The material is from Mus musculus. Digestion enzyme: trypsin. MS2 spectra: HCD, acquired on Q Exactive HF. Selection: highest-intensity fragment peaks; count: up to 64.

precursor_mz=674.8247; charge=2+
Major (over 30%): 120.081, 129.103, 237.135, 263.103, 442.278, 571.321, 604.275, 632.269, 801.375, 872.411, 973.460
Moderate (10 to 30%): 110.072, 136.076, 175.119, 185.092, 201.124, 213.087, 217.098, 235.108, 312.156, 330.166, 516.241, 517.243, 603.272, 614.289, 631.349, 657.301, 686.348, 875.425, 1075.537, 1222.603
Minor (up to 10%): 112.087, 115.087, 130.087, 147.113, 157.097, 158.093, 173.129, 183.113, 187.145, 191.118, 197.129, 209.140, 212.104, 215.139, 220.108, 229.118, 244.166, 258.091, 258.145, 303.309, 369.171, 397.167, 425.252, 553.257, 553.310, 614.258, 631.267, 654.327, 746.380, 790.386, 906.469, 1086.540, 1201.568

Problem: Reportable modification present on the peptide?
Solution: No reportable modification.

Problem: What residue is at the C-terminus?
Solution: That is arginine (R).

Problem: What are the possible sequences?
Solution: FDITADDEPLGR, probability 0.99

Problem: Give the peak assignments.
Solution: imm. R-17 at 112.087, imm. F at 120.081, y1-17 at 158.093, y1 at 175.119, a2 at 235.108, b2 at 263.103, internal DIT-18 at 312.156, internal DIT at 330.166, y4-17 at 425.252, y4 at 442.278, y5-18 at 553.310, y5 at 571.321, y6 at 686.348, y7 at 801.375, y8 at 872.411, y9 at 973.460, y10 at 1086.540, y11 at 1201.568

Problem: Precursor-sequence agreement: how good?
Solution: Since the calculated m/z is 674.8226, the error works out to +3.1 ppm.

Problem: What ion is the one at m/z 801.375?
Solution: m/z 801.375 corresponds to y7, i.e. the last 7 residues (DDEPLGR), charge 1+.

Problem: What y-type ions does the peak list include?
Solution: y1, y4, y5, y6, y7, y8, y9, y10 and y11.